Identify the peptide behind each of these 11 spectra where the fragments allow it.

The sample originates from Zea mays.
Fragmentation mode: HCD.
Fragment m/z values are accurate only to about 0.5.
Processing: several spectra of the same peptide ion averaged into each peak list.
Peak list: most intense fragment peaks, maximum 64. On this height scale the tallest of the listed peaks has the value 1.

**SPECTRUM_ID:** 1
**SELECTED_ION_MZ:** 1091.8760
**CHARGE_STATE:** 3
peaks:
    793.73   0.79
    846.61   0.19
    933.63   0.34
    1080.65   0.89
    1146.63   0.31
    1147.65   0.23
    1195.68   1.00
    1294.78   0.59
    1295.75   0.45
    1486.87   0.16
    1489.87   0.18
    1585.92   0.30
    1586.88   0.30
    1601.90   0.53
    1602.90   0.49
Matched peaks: y11 at 1195.68 | y10 at 1080.65 | y15^2+ at 793.73 | y12 at 1294.78 | b14 at 1601.90 | b14 13C at 1602.90 | y12 13C at 1295.75 | y9 at 933.63 | b10 at 1146.63 | y15 13C at 1586.88 | y15 at 1585.92 | b10 13C at 1147.65 | y8 at 846.61 | b13 at 1486.87
Potential peptides:
* GERDGNQYLINLIDSPGHVDFSSEVTAALR	good, 90%
Theoretical neutral mass: 3272.6062 Da

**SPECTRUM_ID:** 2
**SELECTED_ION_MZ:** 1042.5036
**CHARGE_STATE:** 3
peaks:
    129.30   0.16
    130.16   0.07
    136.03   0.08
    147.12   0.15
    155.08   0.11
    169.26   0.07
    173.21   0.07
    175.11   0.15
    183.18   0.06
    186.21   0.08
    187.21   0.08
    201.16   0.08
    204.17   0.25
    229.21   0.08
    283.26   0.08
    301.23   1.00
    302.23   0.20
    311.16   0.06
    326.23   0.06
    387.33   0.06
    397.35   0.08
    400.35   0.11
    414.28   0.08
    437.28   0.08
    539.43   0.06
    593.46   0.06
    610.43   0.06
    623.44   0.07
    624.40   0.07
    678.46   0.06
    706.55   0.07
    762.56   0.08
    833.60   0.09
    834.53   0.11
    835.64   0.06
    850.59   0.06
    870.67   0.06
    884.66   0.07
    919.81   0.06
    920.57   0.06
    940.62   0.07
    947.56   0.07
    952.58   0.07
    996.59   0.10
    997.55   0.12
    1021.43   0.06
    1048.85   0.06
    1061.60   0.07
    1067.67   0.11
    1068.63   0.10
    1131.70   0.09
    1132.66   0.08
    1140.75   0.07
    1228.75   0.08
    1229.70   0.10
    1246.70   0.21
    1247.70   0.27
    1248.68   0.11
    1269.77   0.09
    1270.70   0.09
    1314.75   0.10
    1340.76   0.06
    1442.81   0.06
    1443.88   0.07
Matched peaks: y3 at 301.23 | y2 at 204.17 | b12 at 1246.70 | y1 at 147.12 | y10 at 1067.67 | b2 at 155.08 | y4 at 400.35 | y9 at 996.59 | b12-NH3 at 1229.70 | b11 at 1131.70 | y8 at 833.60 | y11 at 1269.77 | y2-NH3 at 187.21 | imm(Y) at 136.03 | y7 at 762.56 | b4 at 397.35 | y2-H2O at 186.21 | b11 13C at 1132.66 | b12-H2O at 1228.75 | y3-H2O at 283.26 | b17-H2O^2+ at 884.66 | b9 at 947.56 | y17^2+ at 940.62 | y12 at 1340.76 | b7-NH3 at 678.46 | b14 at 1442.81
Potential peptides:
* GPLENLADHLADPVNNN[+0.9840]AW[+15.9949]AYATNFVPGK	tentative, 45%
* GPLENLADHLADPVNN[+0.9840]NAW[+15.9949]AYATNFVPGK	speculative, 20%
* GPLENLADHLADPVN[+0.9840]NNAW[+15.9949]AYATNFVPGK	speculative, 20%
* GPLENLADHLADPVNNNAW[+15.9949]AYATN[+0.9840]FVPGK	speculative, 5%

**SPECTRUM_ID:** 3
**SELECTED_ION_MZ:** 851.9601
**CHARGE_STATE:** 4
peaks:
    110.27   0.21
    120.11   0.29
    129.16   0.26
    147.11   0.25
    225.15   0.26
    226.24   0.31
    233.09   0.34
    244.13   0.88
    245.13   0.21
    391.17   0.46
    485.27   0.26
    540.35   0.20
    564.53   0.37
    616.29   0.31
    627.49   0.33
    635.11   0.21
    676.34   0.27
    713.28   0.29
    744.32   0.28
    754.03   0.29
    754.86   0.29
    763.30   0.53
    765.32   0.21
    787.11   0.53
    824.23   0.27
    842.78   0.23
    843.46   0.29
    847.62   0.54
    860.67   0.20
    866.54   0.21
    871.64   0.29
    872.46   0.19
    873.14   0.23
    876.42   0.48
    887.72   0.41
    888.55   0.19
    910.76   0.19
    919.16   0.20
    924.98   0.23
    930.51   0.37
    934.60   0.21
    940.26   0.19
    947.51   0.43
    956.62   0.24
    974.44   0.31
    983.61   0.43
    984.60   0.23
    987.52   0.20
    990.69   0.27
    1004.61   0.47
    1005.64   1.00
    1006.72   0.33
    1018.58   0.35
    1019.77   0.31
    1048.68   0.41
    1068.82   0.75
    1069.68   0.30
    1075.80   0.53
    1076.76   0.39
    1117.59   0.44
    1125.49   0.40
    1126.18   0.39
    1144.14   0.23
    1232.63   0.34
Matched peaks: b28^3+ at 1005.64 | y2 at 244.13 | y20^2+ at 1068.82 | precursor-H2O^4+ at 847.62 | y8 at 876.42 | y9 at 1004.61 | y3 at 391.17 | y10 at 1117.59 | y18^2+ at 983.61 | y21^2+ at 1125.49 | y26^3+ at 930.51 | a2 at 233.09 | b5 at 616.29 | y27^3+ or y18-H2O^2+ at 974.44 | y16^2+ at 871.64 | imm(F) at 120.11 | y15^2+ at 843.46 | b6 at 744.32 | y6 at 676.34 | y1-H2O at 129.16 | b4 at 485.27 | y1 at 147.11 | b24^3+ at 873.14 | b17^2+ at 934.60 | y9-NH3 at 987.52 | b25^3+ at 910.76 | y17^2+ at 940.26
Potential peptides:
* IFSHMKPN[+0.9840]SILGLSHGFLLGHLQSLGLDFPK	good, 85%
* IFSHMKPNSILGLSHGFLLGHLQ[+0.9840]SLGLDFPK	speculative, 10%
Theoretical neutral mass: 3403.8115 Da

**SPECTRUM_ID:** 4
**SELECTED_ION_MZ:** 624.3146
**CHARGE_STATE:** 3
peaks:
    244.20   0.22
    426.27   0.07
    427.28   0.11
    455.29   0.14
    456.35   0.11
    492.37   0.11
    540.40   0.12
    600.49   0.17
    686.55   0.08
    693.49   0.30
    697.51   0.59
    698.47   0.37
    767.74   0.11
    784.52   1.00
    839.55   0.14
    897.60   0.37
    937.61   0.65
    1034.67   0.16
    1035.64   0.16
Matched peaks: y8 at 784.52 | y7 at 697.51 | y9 at 897.60 | y6 at 600.49 | y10 at 1034.67 | y4-NH3 at 455.29 | a5 at 492.37 | y15-H2O^2+ at 767.74
Potential peptides:
* FGDSITTDHISPAGSIPR	good, 90%
Theoretical neutral mass: 1869.9221 Da

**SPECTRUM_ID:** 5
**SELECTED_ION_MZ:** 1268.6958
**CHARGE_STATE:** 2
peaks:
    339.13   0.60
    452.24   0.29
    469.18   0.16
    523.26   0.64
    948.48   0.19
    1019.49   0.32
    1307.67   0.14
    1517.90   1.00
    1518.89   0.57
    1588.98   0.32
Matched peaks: y14 at 1517.90 | b6 at 523.26 | b4 at 339.13 | y14 13C at 1518.89 | y15 at 1588.98 | b11 at 1019.49 | b5 at 452.24 | b10 at 948.48 | y12 at 1307.67
Potential peptides:
* IPAGLAPEQAAPLLC[+57.0215]AGVTVYSPLK	good, 90%
Theoretical neutral mass: 2535.3771 Da

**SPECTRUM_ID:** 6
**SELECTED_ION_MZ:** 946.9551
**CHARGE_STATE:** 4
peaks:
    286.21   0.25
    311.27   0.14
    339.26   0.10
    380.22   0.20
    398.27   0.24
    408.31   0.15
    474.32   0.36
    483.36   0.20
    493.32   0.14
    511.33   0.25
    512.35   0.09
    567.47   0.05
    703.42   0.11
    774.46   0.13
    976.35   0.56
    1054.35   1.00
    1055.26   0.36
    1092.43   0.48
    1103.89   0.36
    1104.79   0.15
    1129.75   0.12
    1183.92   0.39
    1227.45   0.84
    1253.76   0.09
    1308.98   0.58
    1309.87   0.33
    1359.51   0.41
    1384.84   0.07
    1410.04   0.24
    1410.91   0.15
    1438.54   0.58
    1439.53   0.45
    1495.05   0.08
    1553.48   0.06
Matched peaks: y18^2+ at 1054.35 | y21^2+ at 1227.45 | y22^2+ at 1308.98 | y25^2+ at 1438.54 | y29^3+ at 1092.43 | y23^2+ at 1359.51 | y20^2+ at 1183.92 | y4 at 474.32 | y19^2+ at 1103.89 | b6 at 511.33 | b5 at 398.27 | y24^2+ at 1410.04 | b5-H2O at 380.22 | a6 at 483.36 | b6-H2O at 493.32 | y7 at 774.46 | y10 at 1129.75 | y6 at 703.42 | b6 13C at 512.35 | y26^2+ at 1495.05 | y12 at 1384.84
Potential peptides:
* GDGPAIGIDLGTTYSC[+57.0215]VGVWQ[+0.9840]HDRVEIIANDQGNR	good, 95%
Theoretical neutral mass: 3783.7911 Da

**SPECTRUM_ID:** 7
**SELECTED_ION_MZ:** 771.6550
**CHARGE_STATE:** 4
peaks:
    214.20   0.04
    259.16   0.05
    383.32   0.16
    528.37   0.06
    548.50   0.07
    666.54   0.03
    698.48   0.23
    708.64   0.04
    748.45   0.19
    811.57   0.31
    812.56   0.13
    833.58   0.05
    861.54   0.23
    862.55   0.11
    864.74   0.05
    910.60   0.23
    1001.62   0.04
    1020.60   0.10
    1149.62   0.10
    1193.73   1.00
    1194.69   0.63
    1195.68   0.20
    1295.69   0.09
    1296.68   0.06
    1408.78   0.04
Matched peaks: y10 at 1193.73 | y10 13C at 1194.69 | y7 at 811.57 | b9 at 861.54 | y6 at 698.48 | y8 at 910.60 | b8 at 748.45 | y7 13C at 812.56 | b9 13C at 862.55 | b13 at 1295.69 | b13 13C at 1296.68 | y4 at 528.37 | a9 at 833.58 | b11-H2O at 1001.62 | b14 at 1408.78 | y12-H2O^2+ at 666.54
Potential peptides:
* KGGAFTGEISAEM[+15.9949]LVNLGVPWVILGHSER	good, 90%
Theoretical neutral mass: 3082.5910 Da

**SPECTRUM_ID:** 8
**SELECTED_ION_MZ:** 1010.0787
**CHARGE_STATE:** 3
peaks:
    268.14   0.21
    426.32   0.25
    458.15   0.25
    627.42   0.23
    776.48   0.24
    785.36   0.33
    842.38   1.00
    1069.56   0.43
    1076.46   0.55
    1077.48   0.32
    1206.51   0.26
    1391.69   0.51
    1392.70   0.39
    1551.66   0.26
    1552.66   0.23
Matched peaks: y8 or b7 at 842.38 | y10 at 1076.46 | y13 at 1391.69 | y13 13C at 1392.70 | y7 at 785.36 | y10 13C at 1077.48 | y14 at 1551.66 | y14^2+ at 776.48 | y14 13C at 1552.66 | y5 at 627.42
Potential peptides:
* FFGN[+0.9840]LM[+15.9949]DAGM[+15.9949]C[+57.0215]SIC[+57.0215]GEESFGTGSDHIR	tentative, 60%

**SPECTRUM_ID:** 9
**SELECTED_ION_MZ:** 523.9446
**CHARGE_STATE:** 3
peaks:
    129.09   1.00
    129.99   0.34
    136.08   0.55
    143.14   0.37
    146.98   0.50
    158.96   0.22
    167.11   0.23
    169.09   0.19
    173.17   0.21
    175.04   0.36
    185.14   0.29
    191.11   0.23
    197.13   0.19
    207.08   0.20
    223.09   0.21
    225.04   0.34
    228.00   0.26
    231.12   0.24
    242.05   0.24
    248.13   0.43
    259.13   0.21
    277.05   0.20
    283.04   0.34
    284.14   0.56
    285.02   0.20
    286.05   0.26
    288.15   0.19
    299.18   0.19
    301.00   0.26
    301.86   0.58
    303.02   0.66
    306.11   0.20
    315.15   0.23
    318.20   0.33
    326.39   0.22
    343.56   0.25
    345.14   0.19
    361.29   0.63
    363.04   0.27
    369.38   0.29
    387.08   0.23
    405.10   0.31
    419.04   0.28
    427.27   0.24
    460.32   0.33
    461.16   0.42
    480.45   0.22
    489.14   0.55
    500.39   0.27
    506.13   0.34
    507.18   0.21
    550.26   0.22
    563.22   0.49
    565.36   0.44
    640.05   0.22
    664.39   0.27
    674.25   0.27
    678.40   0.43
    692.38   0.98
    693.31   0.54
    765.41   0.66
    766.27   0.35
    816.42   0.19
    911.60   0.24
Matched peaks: y1-H2O at 129.09 | b6 at 692.38 | y7 at 765.41 | y3 at 361.29 | b6 13C at 693.31 | y1 at 146.98 | b5 at 563.22 | y6 at 678.40 | y2 at 248.13 | y7 13C at 766.27 | y4 at 460.32 | b6-H2O at 674.25 | y2-NH3 or y4^2+ at 231.12 | b2-NH3 at 259.13 | b3-H2O at 345.14
Potential peptides:
* KFSAEEISSMVLTK	firm, 99%
Theoretical neutral mass: 1568.8120 Da

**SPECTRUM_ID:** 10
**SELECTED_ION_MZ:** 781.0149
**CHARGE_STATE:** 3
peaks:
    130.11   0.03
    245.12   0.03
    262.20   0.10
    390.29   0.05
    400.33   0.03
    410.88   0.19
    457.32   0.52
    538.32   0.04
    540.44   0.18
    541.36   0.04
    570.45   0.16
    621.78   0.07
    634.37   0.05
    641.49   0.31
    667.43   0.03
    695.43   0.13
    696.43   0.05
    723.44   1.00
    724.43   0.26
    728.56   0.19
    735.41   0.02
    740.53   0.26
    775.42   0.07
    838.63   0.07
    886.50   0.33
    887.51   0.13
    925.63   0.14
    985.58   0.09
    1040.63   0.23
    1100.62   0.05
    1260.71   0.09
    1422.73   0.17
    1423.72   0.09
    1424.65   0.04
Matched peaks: y6 or b7 at 723.44 | y7 at 886.50 | b18^2+ or y17-H2O^2+ at 1040.63 | b13^2+ at 728.56 | b8^2+ at 410.88 | b10^2+ at 540.44 | y11 at 1422.73 | y7 13C at 887.51 | a7 at 695.43 | y2 at 262.20 | y8 at 985.58 | y11 13C at 1423.72 | b11^2+ at 621.78 | b15^2+ at 838.63 | precursor-H2O^3+ at 775.42 | y3 at 390.29 | y1-NH3 at 130.11 | b4 at 400.33 | y2-NH3 at 245.12
Potential peptides:
* GADREGHPVC[+57.0215]YNVYGEFQDK	firm, 99%
Theoretical neutral mass: 2340.0229 Da

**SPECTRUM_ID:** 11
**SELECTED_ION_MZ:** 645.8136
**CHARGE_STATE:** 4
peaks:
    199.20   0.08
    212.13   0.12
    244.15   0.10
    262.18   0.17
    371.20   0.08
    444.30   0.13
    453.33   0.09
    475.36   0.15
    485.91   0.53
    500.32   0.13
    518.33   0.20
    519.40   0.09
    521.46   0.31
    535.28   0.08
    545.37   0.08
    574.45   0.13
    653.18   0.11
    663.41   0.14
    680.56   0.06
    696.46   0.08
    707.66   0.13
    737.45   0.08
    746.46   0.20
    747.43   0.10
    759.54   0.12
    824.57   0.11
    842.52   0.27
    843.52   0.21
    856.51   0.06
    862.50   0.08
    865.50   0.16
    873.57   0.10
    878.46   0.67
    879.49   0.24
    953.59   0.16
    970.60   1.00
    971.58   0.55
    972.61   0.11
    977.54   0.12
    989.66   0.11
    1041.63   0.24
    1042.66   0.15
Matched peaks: y8 at 970.60 | b8 at 878.46 | y8 13C at 971.58 | y8^2+ at 485.91 | y9^2+ at 521.46 | y9 at 1041.63 | b8 13C at 879.49 | y4 at 518.33 | b7-H2O at 746.46 | y8-NH3 at 953.59 | y9 13C at 1042.66 | b6 at 663.41 | y4-H2O at 500.32 | b9 at 977.54 | y6 at 759.54 | y7 at 873.57 | y4 13C at 519.40 | y15^3+ at 535.28 | y7-NH3 at 856.51
Potential peptides:
* KYGQDATNVGDEGGFAPNIQENKK	good, 90%
Theoretical neutral mass: 2579.2252 Da